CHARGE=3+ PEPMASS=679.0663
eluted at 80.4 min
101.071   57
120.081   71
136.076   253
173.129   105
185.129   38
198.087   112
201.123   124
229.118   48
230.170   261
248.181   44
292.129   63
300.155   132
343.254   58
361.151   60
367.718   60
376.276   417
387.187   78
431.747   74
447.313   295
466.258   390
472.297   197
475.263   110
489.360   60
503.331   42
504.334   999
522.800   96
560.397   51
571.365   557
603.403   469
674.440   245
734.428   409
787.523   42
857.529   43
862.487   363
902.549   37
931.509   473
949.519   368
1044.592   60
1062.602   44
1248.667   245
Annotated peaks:
ion	m/z
y3	504.334
b3	571.365
b6-H2O	931.509
y4	603.403
y1	376.276
b4	734.428
b6	949.519
b5	862.487
y2	447.313
cleaved tag	230.170
imm. Y	136.076
y5	674.440
b9	1248.667
b2	472.297
internal IAD	300.155
internal SI	201.123
internal SI-CO	173.129
internal SIAD	387.187
internal YQ	292.129
b7-H2O	1044.592
b1	343.254
imm. Q	101.071
internal EV	229.118
b7	1062.602
y6	787.523
internal IA	185.129
y7	902.549
Suggested sequence: [TMT6plex]-LEVYQSIADLAVGAK[TMT6plex] 99%
Modifications: a TMT 6/10/11-plex tag on the N-terminus and a TMT 6/10/11-plex tag on K15
Formula: C87[13C]8H157N19[15N]2O27
Matched intensity: 84%
From protein: Myosin-binding protein C, cardiac-type (Mybpc3, O70468)
Taxon: Mus musculus
Order not shown by the fragments: none

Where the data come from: In terms of species, the sample is from Mus musculus. Recorded for this sample: strain: C57BL/6J; material: heart left ventricle. The peptides result from digestion with trypsin. Instrument and fragmentation method: Q Exactive, HCD.